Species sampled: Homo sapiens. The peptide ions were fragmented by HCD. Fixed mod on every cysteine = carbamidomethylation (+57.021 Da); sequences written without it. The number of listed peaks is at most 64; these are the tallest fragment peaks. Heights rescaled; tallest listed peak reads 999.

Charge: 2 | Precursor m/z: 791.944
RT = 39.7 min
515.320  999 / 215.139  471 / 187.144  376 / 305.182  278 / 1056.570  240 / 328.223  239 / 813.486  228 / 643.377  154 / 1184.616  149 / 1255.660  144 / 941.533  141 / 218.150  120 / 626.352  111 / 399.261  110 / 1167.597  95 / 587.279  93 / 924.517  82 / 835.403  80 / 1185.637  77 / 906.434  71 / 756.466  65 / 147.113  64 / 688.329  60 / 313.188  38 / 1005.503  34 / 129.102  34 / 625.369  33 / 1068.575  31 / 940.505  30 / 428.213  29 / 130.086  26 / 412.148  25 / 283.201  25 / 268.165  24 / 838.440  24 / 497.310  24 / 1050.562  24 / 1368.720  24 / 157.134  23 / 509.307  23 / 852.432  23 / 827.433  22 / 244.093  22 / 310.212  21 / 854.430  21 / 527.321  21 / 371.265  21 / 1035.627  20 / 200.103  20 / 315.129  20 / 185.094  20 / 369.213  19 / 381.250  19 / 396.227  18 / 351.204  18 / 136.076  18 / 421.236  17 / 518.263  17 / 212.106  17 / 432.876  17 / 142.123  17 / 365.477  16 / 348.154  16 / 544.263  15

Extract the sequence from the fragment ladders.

The precursor's neutral mass is 1581.873 Da, given m/z 791.944 and charge 2+.

y ions read from the C-terminal end; the starting point is water plus a proton (19.018):
y1 147.113: +128.095 = K
y2 218.150: +71.037 = A
y3 305.182: +87.032 = S
y5 515.320: +210.138 = a gap that could be L/I + P
y6 643.377: +128.057 = Q
y7 756.466: +113.089 = L/I
y8 813.486: +57.020 = G
y9 941.533: +128.047 = Q
y10 1056.570: +115.037 = D
y11 1184.616: +128.046 = Q
y12 1255.660: +71.044 = A
Difference between MH+ and the last y ion: 327.22 = a gap, not read here

Take a proton (1.007) as the start and read the b series from the N-terminus:
b2 215.139: +214.132 = a gap that could be L/I + T
b3 328.223: +113.084 = L/I
b4 399.261: +71.038 = A
b5 527.321: +128.060 = Q
b 827.433: +300.112 = a gap that could be H + Y, or N + W
b 940.505: +113.072 = L/I
b 1068.575: +128.070 = Q

Partial sequence: [214.132]LAQDQGLQ[210.138]SAK. Mass does not tell L from I, so L stands for either.

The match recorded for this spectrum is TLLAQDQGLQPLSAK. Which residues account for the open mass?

TL accounts for the 214.132 gap (calc. 214.132).
PL accounts for the 210.138 gap (calc. 210.137).
The whole peptide comes to 1581.873 Da, against 1581.873 measured.

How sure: confident
Fragment annotation: {"y1-H2O+": 129.102, "y1-NH3+": 130.086, "y1+": 147.113, "a2+": 187.144, "int(AQ)": 200.103, "b2+": 215.139, "y2+": 218.150, "int(QD)": 244.093, "y3+": 305.182, "b3-H2O+": 310.212, "int(LAQ)": 313.188, "int(AQD)": 315.129, "b3+": 328.223, "int(PLSA)": 369.213, "a4+": 371.265, "b4-H2O+": 381.250, "int(GLQP)": 396.227, "b4+": 399.261, "int(LAQD)": 428.213, "y5-H2O+": 497.310, "b5-H2O+": 509.307, "y5+": 515.320, "b5+": 527.321, "y6-H2O+": 625.369, "y6-NH3+": 626.352, "y6+": 643.377, "y7+": 756.466, "y8+": 813.486, "b8+": 827.433, "y9-NH3+": 924.517, "b9+": 940.505, "y9+": 941.533, "b10-H2O+": 1050.562, "y10+": 1056.570, "b10+": 1068.575, "y11-NH3+": 1167.597, "y11+": 1184.616, "y12+": 1255.660}